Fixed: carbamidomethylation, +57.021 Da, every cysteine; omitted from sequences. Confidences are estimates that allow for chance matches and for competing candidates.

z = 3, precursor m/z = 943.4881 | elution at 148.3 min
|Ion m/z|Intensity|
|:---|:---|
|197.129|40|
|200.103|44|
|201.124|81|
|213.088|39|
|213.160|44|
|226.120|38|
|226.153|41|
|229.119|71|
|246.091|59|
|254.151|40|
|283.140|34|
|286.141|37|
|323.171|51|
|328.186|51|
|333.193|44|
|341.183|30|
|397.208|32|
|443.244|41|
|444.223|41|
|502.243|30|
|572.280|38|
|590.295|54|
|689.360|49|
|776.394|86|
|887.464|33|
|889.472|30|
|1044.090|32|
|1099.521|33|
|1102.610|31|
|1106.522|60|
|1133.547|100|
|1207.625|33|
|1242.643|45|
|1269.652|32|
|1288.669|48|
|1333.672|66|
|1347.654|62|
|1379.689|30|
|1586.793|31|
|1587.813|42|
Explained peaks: 201.124 a2 | 213.160 int(VL) | 226.120 int(APG) | 229.119 b2 | 254.151 int(PGV) | 283.140 int(NAP) | 328.186 b3 | 333.193 y2 | 341.183 int(PGVS) | 444.223 y3-NH3 | 572.280 y4-H2O | 590.295 y4 | 689.360 y5 | 776.394 y6 | 887.464 b8 | 889.472 y7 | 1133.547 y9 | 1242.643 b12 | 1333.672 y11 | 1379.689 b14-NH3 | 1586.793 y14
Assignment: LDVLFNNAGINAPGVSIDELSVEQWK - 90%
Modified residues: none | Molecular formula: C127H198N32O41 | Monoisotopic mass: 2827.4392 Da | Error: +1.1 ppm | Matched intensity: 57% | Bond coverage: 11 of 25 | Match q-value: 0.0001 | Organism: Cupriavidus metallidurans | Observed mass: 2827.442 Da

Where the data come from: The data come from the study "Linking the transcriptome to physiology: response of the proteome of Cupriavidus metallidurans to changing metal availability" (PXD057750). Source organism: Cupriavidus metallidurans CH34. The sample: medium: Tris-buffered mineral salt medium with sodium gluconate. Digestion was done with trypsin. MS2 spectra: HCD, acquired on Orbitrap Exploris 480.